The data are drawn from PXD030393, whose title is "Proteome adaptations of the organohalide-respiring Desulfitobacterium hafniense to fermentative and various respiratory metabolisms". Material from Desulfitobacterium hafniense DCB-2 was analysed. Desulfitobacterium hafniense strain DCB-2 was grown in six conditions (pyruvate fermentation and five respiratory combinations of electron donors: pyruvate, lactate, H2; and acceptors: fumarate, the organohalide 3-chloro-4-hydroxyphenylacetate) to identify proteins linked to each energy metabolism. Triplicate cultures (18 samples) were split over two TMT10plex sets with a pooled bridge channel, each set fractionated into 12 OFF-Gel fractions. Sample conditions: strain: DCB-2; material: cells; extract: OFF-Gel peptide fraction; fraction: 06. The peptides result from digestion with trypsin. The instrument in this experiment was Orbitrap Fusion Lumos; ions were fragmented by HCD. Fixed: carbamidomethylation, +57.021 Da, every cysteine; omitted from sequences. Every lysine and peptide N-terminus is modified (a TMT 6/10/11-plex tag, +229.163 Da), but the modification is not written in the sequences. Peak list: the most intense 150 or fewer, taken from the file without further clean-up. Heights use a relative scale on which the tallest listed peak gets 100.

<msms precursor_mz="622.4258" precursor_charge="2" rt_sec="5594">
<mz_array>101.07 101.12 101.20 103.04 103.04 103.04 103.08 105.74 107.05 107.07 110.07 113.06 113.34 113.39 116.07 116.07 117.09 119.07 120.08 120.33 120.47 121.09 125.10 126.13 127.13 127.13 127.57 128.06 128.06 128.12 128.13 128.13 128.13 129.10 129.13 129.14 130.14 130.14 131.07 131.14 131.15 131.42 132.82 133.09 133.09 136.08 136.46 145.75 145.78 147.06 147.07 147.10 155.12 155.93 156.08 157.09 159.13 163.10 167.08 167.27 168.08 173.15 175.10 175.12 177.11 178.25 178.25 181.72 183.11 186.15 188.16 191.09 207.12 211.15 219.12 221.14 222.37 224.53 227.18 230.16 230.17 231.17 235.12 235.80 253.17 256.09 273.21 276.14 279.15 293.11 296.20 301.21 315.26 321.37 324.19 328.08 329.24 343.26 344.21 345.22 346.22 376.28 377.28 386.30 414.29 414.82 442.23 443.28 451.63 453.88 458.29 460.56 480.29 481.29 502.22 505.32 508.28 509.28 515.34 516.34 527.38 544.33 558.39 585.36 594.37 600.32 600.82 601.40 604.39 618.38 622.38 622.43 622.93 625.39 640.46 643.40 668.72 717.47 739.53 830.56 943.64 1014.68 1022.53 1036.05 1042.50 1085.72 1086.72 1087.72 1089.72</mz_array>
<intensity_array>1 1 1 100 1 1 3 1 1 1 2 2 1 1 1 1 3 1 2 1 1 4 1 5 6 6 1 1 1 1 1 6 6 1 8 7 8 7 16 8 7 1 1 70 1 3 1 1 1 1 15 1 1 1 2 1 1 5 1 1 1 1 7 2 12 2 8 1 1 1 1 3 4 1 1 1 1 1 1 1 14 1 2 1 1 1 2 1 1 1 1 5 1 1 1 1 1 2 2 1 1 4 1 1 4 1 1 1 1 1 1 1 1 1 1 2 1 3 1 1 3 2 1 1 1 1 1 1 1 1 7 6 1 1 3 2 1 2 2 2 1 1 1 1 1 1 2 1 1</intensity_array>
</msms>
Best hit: AIILVEK (confidence 0.90)
Molecular formula: C53[13C]8H108N10[15N]2O14; Calculated mass: 1242.8317 Da; Mass error: +4.3 ppm; Intensity explained: 27%; Bonds covered: 6 of 6; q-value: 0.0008; Protein match: Ribosomal RNA small subunit methyltransferase G (rsmG, Q24MA0); Residues: 212-218; Observed mass: 1242.837 Da
Peak annotations: 376.28 = y(1), 505.32 = y(2), 604.39 = y(3), 717.47 = y(4), 830.56 = y(5), 943.64 = y(6), 301.21 = b(1), 414.29 = b(2), 527.38 = b(3), 640.46 = b(4), 739.53 = b(5), 273.21 = a(1), 386.30 = a(2), 622.43 = prec^2, 230.17 = intact tag, 126.13 = tag reporter, 127.13 = tag reporter, 127.13 = tag reporter, 128.13 = tag reporter, 128.13 = tag reporter, 128.13 = tag reporter, 129.13 = tag reporter, 129.14 = tag reporter, 130.14 = tag reporter, 130.14 = tag reporter, 131.14 = tag reporter, 131.15 = tag reporter, 231.17 = intact tag+i, 377.28 = y(1)+i, 622.93 = prec^2+i